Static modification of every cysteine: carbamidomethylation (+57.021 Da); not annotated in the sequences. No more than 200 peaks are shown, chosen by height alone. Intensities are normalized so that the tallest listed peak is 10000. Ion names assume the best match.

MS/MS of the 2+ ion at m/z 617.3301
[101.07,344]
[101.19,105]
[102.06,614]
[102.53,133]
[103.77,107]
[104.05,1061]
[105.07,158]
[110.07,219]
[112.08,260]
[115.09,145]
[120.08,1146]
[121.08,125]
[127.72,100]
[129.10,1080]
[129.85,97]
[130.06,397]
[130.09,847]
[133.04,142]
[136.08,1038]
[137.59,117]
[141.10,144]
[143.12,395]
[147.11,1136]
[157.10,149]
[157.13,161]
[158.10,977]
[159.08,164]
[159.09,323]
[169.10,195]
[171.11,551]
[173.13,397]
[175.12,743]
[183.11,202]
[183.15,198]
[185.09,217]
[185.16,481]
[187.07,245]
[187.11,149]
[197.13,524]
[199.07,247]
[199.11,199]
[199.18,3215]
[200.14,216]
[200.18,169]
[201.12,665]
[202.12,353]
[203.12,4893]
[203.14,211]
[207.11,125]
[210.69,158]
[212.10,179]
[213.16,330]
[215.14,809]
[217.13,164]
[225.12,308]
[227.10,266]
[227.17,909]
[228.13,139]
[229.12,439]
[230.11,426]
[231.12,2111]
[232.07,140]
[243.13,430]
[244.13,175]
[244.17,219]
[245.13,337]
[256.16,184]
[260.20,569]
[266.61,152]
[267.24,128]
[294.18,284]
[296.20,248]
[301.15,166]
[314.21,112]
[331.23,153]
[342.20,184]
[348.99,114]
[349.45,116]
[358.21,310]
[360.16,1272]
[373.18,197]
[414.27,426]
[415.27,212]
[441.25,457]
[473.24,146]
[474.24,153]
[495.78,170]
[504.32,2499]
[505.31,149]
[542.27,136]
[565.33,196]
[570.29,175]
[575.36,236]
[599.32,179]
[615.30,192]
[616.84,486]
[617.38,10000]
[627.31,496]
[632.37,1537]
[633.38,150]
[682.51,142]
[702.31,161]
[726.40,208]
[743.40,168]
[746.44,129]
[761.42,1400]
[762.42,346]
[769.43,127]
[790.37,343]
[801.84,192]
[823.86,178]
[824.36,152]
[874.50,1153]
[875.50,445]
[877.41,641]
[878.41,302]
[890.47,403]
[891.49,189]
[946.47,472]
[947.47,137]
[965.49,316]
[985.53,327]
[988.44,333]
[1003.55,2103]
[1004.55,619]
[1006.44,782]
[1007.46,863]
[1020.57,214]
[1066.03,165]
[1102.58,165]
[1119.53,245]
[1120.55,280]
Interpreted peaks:
147.11 → y1+
260.20 → y2+
504.32 → y4+
575.36 → y5+
632.37 → y6+
761.42 → y7+
874.50 → y8+
1003.55 → y9+
231.12 → b2+
360.16 → b3+
473.24 → b4+
129.10 → y1-H2O+
130.09 → y1-NH3+
743.40 → y7-H2O+
985.53 → y9-H2O+
203.12 → a2+
141.10 → int AP-CO
159.08 → int EG-CO
169.10 → int AP
187.07 → int EG
201.12 → int VE-CO
215.14 → int EL-CO
217.13 → int PF-CO
225.12 → int EL-H2O
229.12 → int VE
243.13 → int EL
245.13 → int PF
342.20 → int VEL
358.21 → int PFL
102.06 → Imm-E
104.05 → Imm-M
120.08 → Imm-F
121.08 → Imm-F isotope
633.38 → y6+ isotope
762.42 → y7+ isotope
1004.55 → y9+ isotope
Proposed peptide: MVELEGAPFLK, probability 99%
Calculated monoisotopic mass: 1232.6475 Da | Explained intensity: 43% | Bond coverage: 8 of 10 | Taxon: Marchantia polymorpha | Peptide ends: one end was not made by the enzyme

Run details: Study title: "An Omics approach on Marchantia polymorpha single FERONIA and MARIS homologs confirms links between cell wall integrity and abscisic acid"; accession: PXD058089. Biological source: Marchantia polymorpha. Recorded for this sample: run type: fraction series; material: thallus with rhizoids; pooled conditions: Tak-1, Tak-2, Mpfer-1, Mpmri-1; extract: strong cation exchange fractionation; fraction: SCX fraction 7. Proteins were subjected to digestion with trypsin. Measured on Q Exactive Plus (HCD).